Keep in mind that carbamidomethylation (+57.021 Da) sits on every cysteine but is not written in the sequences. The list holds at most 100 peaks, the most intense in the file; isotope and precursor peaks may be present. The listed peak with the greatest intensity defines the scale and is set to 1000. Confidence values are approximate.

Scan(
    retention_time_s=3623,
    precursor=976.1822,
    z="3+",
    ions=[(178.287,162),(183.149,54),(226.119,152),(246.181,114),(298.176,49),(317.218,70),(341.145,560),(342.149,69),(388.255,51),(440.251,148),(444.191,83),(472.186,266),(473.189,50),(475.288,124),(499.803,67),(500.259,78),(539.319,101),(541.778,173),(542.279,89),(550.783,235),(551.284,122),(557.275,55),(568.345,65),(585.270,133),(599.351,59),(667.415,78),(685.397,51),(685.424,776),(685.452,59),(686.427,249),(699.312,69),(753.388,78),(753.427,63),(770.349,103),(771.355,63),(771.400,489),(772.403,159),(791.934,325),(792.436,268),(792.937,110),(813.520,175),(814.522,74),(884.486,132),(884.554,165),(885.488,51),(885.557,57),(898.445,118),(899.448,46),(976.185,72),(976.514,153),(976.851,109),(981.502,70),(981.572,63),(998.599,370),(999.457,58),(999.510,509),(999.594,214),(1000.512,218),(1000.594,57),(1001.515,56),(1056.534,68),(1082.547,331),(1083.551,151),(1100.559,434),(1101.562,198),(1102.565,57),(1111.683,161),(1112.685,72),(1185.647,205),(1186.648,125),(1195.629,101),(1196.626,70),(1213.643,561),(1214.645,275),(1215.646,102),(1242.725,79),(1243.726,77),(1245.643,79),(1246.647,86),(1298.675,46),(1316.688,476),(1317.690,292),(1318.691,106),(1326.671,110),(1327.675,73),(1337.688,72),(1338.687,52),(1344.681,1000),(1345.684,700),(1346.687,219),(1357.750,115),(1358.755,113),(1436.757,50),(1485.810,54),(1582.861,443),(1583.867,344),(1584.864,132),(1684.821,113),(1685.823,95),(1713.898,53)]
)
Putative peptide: ERLSLGDLDTLMPQDMINAKPISAAVK 99%
PTMs: none
Molecular formula: C126H216N34O41S2
Monoisotopic mass: 2925.5304 Da
Share of listed intensity explained: 91%
Bonds covered: 19 of 26
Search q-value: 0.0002
Organism: Escherichia coli
Fragment assignments:
246.18  y2
317.22  y3
388.26  y4
475.29  y5
685.42  y7
813.52  y8
884.55  y9
998.60  y10
499.80  y10++
1111.68  y11
1242.73  y12
1357.75  y13
1485.81  y14
1582.86  y15
791.93  y15++
1713.90  y16
599.35  b5
771.40  b7
884.49  b8
999.51  b9
500.26  b9++
1100.56  b10
550.78  b10++
1213.64  b11
1344.68  b12
1684.82  b15
667.42  y7-H2O
981.57  y10-NH3
753.39  b7-H2O
981.50  b9-H2O
1082.55  b10-H2O
541.78  b10-H2O++
1195.63  b11-H2O
1326.67  b12-H2O
1185.65  a11
1316.69  a12
976.19  prec+++
226.12  int. PQ
298.18  int. PIS
341.15  int. PQD
440.25  int. PISAA
472.19  int. MPQD
539.32  int. PISAAV
585.27  int. PQDMI
699.31  int. PQDMIN
342.15  int. PQD iso1
473.19  int. MPQD iso1
542.28  b10-H2O++ iso1
551.28  b10++ iso1
686.43  y7 iso1
772.40  b7 iso1
792.44  y15++ iso1
792.94  y15++ iso2
814.52  y8 iso1
885.49  b8 iso1
885.56  y9 iso1
976.51  prec+++ iso1
976.85  prec+++ iso2
999.59  y10 iso1
1000.51  b9 iso1
1000.59  y10 iso2
1001.52  b9 iso2
1083.55  b10-H2O iso1
1101.56  b10 iso1
1102.57  b10 iso2
1112.69  y11 iso1
1186.65  a11 iso1
1196.63  b11-H2O iso1
1214.65  b11 iso1
1215.65  b11 iso2
1243.73  y12 iso1
1317.69  a12 iso1
1318.69  a12 iso2
1327.68  b12-H2O iso1
1345.68  b12 iso1
1346.69  b12 iso2
1358.76  y13 iso1
1583.87  y15 iso1
1584.86  y15 iso2
1685.82  b15 iso1

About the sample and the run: The origin of the sample is Escherichia coli. The study develops and validates false-discovery-rate estimation for protein-protein interactions identified by crosslinking mass spectrometry in E. coli. In this dataset, complexes affinity-purified from E. coli K12 strains with endogenously SPA-tagged RpoB, NusG or YacL were crosslinked with the photoactivatable crosslinker sulfo-SDA. Crosslinked peptides were separated by size exclusion and acquired per fraction in duplicate injections to map the binding site of YacL on RNA polymerase. Experimental condition: run type: fraction series; strain: K12; material: affinity pull-down eluate from cell lysate; genotype: SPA-tagged nusG; treatment: anti-FLAG pull-down, bait NusG; extract: sulfo-SDA crosslinked tryptic peptides, peptide size exclusion fraction; fraction: SEC fraction 08. Proteins were cut into peptides with trypsin. Spectrometer: Orbitrap Fusion Lumos.